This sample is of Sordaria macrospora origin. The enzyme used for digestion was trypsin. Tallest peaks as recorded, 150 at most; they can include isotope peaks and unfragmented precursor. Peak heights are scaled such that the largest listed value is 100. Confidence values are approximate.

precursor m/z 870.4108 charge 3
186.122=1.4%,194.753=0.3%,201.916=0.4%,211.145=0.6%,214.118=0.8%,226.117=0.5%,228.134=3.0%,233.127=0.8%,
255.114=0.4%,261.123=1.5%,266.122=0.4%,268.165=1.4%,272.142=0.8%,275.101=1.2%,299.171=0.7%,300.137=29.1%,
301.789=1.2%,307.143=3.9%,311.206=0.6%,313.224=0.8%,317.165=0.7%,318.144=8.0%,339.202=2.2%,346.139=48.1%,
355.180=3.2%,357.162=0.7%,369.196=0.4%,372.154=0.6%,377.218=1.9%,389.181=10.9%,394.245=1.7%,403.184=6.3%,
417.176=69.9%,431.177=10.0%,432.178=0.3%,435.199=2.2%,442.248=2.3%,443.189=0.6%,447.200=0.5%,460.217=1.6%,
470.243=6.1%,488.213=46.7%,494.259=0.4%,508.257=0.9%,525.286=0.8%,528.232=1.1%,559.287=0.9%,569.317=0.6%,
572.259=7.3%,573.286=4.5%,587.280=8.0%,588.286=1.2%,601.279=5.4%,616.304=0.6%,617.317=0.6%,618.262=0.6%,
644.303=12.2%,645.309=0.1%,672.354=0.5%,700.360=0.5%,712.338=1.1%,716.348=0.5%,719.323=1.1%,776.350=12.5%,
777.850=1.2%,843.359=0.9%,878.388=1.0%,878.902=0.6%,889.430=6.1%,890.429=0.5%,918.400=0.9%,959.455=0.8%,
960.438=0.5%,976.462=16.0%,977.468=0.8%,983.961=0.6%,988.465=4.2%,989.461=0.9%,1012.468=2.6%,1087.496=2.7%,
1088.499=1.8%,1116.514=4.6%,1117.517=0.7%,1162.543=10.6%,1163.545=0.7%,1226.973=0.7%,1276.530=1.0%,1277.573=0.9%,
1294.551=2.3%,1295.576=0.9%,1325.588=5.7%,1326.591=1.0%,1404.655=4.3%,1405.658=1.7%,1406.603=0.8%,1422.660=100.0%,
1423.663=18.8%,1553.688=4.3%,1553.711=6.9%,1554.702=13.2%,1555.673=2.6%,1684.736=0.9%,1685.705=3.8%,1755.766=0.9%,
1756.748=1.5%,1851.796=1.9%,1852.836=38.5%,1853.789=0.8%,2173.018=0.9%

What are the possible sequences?
- [-17.0265]-QYAAAVGLPAMMPYWSLGFHQC[+57.0215]K (99%)

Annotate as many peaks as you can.
ion	m/z
y11	1422.660
b4	417.176
b3	346.139
b5	488.213
y15	1852.836
int(PAM)	300.137
y11 isotope	1423.663
y8	976.462
y6	776.350
b7	644.303
a4	389.181
y9	1162.543
int(PAMM)	431.177
a3	318.144
b6	587.280
y4	572.259
y12	1553.711
y7	889.430
y11-H2O	1404.655
y2	307.143
int(AVG)	228.134
int(GLPA)	339.202
y3	435.199
y11-H2O isotope	1405.658
a5	460.217
int(PY)	261.123
int(GLP)	268.165
b2	275.101
b6 isotope	588.286
y5	719.323
int(PAMMP)	528.232
y14++	878.388
a6	559.287
y13	1684.736
y14	1755.766
y15-NH3++	918.400
int(AAA)	214.118
int(PY-CO)	233.127
y8 isotope	977.468
y9 isotope	1163.545
int(AAVG)	299.171
a7	616.304
int(LP)	211.145
int(PYW)	447.200
y7 isotope	890.429
int(HQ)	266.122
int(PAMM) isotope	432.178
b7 isotope	645.309

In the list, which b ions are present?
b2, b3, b4, b5, b6 and b7.

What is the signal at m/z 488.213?
m/z 488.213 is due to b5, that is, the first 5 residues (QYAAA), charge 1+.

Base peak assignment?
The peak at m/z 1422.660 comes from y11, that is, the last 11 residues (PYWSLGFHQCK), charge 1+.

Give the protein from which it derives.
alpha-glucosidase (SMACR_08660, A0A8S8ZKC9), residues 260 to 282.